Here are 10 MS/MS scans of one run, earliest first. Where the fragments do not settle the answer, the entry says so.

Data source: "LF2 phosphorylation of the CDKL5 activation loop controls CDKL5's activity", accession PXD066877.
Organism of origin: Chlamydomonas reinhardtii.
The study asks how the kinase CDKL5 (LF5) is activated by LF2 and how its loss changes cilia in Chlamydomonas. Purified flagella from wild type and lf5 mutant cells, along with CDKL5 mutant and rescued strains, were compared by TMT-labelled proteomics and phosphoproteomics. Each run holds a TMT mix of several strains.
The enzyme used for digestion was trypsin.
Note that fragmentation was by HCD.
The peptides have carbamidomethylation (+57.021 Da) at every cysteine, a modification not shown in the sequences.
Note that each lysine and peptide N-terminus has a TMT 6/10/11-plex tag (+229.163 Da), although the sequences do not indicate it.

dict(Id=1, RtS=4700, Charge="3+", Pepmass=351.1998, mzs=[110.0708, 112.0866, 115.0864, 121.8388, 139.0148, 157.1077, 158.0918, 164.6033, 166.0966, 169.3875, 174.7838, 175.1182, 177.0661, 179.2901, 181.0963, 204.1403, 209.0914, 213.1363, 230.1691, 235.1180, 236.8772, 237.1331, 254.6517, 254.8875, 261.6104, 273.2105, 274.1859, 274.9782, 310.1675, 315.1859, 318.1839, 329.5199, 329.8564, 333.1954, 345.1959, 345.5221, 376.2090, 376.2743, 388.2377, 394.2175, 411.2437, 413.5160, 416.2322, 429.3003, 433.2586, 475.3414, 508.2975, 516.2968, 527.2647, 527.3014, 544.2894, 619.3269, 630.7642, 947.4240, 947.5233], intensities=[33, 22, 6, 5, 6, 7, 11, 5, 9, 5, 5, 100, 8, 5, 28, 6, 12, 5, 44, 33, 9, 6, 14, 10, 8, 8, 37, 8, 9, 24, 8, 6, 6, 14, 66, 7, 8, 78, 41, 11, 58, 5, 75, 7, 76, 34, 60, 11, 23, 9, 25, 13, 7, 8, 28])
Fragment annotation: y1 at 175.1182 | y2 at 274.1859 | y3 at 411.2437 | y4 at 508.2975 | y4 2+ at 254.6517 | b1 at 345.1959 | b2 at 416.2322 | b3 at 544.2894 | y1-H2O at 157.1077 | y1-NH3 at 158.0918 | y3-NH3 at 394.2175 | y5-NH3 at 619.3269 | y5-NH3 2+ at 310.1675 | b3-NH3 at 527.2647 | a2 at 388.2377 | a3 at 516.2968 | prec-NH3 3+ at 345.5221 | int PH at 235.1180 | int HV at 237.1331 | Imm-H at 110.0708 | Imm-R-NH3 at 112.0866 | whole tag at 230.1691
Leading candidate: DAQPHVR
How sure: highly likely
Share of listed intensity explained: 60%; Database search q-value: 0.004

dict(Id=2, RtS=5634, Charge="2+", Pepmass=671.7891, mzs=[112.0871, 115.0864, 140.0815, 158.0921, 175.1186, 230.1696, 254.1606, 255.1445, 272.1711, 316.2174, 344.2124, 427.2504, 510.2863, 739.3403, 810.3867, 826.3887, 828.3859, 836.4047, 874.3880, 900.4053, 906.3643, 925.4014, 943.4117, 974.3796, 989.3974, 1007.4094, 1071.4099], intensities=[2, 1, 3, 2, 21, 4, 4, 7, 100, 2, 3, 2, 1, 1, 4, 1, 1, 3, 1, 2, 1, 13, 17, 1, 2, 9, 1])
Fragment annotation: no ion series assigned
Leading candidate: no confident match

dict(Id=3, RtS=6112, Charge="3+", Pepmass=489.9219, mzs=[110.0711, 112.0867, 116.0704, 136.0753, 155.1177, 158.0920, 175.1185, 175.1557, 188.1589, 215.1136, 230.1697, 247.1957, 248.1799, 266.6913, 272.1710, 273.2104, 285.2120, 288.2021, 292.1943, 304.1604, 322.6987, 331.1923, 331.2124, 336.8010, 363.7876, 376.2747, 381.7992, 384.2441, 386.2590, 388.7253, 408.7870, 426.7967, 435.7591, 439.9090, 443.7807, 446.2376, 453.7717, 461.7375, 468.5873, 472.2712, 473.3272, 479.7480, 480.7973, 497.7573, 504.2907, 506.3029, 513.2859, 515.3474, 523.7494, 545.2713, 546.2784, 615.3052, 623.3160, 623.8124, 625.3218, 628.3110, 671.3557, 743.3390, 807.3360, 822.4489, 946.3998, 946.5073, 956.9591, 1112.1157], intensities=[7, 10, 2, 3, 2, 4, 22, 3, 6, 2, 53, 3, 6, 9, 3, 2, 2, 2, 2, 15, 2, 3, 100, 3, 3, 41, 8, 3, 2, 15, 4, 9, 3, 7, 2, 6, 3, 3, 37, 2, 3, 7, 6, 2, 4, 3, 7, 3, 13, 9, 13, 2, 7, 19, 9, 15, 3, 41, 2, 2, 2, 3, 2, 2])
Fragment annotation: y1 at 376.2747 | y2 2+ at 266.6913 | y3 2+ at 331.2124 | y4 2+ at 388.7253 | y5 2+ at 446.2376 | y7 2+ at 546.2784 | b5 at 807.3360 | y2-NH3 at 515.3474 | y3-NH3 2+ at 322.6987 | b2-CH4SO at 384.2441 | b3-CH4SO at 513.2859 | b4-CH4SO at 628.3110 | b5-CH4SO at 743.3390 | prec-CH4SO 3+ at 468.5873 | Imm-R-NH3 at 112.0867 | whole tag at 230.1697
Leading candidate: M(ox)AEDDERK
How sure: highly likely
Share of listed intensity explained: 61%; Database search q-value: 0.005

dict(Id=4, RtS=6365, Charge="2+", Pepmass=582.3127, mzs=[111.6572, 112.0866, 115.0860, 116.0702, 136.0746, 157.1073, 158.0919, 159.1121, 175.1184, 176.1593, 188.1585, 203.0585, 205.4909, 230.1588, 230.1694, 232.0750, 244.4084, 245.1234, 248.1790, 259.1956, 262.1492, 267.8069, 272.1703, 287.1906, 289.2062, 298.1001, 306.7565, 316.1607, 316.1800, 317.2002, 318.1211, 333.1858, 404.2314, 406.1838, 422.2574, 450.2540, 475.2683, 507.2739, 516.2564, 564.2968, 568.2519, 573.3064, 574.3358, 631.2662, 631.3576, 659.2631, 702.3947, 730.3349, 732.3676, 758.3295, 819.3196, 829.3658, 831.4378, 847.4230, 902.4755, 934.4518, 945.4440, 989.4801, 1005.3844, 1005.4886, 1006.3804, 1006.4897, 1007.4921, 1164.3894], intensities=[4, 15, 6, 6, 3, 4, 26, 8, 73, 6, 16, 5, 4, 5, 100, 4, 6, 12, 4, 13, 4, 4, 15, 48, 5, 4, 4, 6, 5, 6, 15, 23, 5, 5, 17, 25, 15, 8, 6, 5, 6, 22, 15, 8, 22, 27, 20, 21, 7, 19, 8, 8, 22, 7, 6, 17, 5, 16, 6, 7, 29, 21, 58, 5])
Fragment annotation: y1 at 175.1184 | y2 at 262.1492 | y3 at 333.1858 | y9 at 847.4230 | b1 at 317.2002 | b2 at 404.2314 | b3 at 475.2683 | b4 at 574.3358 | b5 at 631.3576 | b6 at 702.3947 | b7 at 831.4378 | b8 at 902.4755 | y1-H2O at 157.1073 | y1-NH3 at 158.0919 | y2-NH3 at 245.1234 | y3-NH3 at 316.1607 | a1 at 289.2062 | prec-H2O 2+ at 573.3064 | Imm-R-NH3 at 112.0866 | whole tag at 230.1694
Leading candidate: SSAVGAEASR
How sure: almost certain
Share of listed intensity explained: 44%; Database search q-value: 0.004

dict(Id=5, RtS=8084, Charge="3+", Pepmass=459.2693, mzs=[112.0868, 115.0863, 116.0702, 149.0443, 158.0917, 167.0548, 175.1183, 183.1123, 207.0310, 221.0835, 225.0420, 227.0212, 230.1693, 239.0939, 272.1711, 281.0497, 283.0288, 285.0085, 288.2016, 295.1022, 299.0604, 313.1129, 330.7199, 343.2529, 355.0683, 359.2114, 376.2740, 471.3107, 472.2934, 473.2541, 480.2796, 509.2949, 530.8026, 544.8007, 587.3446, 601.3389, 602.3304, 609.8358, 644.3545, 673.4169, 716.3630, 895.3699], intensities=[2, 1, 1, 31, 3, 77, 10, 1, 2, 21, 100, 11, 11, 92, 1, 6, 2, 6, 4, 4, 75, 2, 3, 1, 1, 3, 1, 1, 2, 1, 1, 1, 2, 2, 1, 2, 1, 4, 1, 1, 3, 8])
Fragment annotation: y1 at 175.1183 | y3 2+ at 330.7199 | y6 2+ at 509.2949 | b1 at 359.2114 | b2 at 472.2934 | b3 at 601.3389 | b4 at 716.3630 | y1-NH3 at 158.0917 | Imm-R-NH3 at 112.0868 | whole tag at 230.1693
Leading candidate: ELEDKQR
How sure: more likely than not

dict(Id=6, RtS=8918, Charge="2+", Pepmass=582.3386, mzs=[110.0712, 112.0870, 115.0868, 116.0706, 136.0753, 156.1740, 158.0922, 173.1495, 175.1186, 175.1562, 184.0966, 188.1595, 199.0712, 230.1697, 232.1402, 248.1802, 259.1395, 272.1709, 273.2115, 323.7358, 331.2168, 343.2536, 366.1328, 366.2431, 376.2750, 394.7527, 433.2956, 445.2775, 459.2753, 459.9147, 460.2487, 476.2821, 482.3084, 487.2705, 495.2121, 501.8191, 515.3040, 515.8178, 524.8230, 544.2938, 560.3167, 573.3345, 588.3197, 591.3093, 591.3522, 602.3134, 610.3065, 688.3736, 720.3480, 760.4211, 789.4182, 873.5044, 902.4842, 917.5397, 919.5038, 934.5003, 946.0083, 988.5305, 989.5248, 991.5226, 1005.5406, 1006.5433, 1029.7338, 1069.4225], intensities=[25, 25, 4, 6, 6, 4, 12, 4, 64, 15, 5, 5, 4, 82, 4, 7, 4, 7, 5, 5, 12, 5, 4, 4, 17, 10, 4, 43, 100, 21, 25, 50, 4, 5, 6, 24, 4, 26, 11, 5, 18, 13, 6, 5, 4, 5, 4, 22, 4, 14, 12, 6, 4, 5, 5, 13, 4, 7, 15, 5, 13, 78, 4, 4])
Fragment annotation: no ion series assigned
Leading candidate: unknown

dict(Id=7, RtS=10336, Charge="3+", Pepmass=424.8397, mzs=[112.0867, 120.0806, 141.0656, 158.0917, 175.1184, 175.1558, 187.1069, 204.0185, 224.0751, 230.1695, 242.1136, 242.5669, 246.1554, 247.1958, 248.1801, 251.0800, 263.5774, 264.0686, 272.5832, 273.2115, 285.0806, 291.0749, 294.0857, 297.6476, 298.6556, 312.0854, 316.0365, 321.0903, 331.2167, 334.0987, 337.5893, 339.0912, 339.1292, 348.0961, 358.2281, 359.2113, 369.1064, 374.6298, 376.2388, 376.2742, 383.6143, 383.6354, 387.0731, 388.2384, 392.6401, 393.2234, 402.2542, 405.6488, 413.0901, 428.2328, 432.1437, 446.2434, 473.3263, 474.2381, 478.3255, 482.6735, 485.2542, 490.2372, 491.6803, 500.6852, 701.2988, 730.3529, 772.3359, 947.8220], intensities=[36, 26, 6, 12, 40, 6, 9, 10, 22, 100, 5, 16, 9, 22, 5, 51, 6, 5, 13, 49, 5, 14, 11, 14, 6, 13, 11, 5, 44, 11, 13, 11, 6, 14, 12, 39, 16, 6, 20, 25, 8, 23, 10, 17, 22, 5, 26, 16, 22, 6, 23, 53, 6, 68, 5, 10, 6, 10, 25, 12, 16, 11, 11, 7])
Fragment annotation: no ion series assigned
Leading candidate: no reliable match

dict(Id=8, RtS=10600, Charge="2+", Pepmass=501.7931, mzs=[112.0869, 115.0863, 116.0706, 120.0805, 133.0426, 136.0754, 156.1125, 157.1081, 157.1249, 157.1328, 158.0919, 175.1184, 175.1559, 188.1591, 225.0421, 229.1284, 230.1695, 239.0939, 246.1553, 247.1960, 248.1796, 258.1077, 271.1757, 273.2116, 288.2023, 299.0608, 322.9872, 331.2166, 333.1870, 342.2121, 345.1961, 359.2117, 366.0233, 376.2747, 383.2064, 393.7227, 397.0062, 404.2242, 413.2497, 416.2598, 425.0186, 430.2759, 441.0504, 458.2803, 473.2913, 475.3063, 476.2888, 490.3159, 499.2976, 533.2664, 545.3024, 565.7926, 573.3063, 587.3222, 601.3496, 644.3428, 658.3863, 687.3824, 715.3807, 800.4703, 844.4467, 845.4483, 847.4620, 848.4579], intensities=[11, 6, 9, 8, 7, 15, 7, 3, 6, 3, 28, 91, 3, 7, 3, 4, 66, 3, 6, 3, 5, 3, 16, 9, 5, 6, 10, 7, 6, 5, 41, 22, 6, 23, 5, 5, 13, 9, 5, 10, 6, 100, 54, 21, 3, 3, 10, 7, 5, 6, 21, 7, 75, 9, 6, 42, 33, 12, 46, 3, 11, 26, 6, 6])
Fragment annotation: y1 at 175.1184 | y2 at 288.2023 | y5 at 545.3024 | y6 at 658.3863 | b1 at 345.1961 | b2 at 458.2803 | b4 at 644.3428 | b5 at 715.3807 | y1-H2O at 157.1081 | y1-NH3 at 158.0919 | y2-NH3 at 271.1757 | y3-NH3 at 342.2121 | a5 at 687.3824 | int GEA at 258.1077 | Imm-R-NH3 at 112.0869 | whole tag at 230.1695
Leading candidate: DLGEALR
How sure: about even

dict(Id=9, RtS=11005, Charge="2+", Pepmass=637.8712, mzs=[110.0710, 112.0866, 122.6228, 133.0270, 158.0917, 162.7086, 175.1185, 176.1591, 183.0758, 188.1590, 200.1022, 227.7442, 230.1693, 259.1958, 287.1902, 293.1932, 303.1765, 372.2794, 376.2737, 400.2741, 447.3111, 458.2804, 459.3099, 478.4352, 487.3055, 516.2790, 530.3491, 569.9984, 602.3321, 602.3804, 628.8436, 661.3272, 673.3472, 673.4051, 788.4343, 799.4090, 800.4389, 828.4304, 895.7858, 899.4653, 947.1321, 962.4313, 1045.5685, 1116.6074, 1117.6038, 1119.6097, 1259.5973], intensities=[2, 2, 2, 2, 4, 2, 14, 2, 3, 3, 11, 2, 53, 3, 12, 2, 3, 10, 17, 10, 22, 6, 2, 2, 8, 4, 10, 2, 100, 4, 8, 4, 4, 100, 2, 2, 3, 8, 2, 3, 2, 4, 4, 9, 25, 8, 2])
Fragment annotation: y1 at 376.2737 | y2 at 447.3111 | y4 at 673.4051 | y5 at 788.4343 | b1 at 287.1902 | b2 at 400.2741 | b3 at 487.3055 | b4 at 602.3321 | b6 at 828.4304 | b7 at 899.4653 | a1 at 259.1958 | a2 at 372.2794 | a3 at 459.3099 | whole tag at 230.1693
Leading candidate: GLSDPEAK
How sure: more likely than not

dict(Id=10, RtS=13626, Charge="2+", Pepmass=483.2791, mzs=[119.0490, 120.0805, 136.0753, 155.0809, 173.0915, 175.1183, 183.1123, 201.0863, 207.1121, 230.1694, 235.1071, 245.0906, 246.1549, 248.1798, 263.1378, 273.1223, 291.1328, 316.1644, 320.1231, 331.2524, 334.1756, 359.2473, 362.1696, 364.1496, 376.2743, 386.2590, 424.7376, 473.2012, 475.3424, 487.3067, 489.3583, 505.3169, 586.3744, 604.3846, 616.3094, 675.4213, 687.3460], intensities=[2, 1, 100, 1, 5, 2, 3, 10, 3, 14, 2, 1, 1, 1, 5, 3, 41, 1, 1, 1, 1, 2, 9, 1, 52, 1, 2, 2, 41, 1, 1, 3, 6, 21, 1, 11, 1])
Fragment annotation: no ion series assigned
Leading candidate: unidentified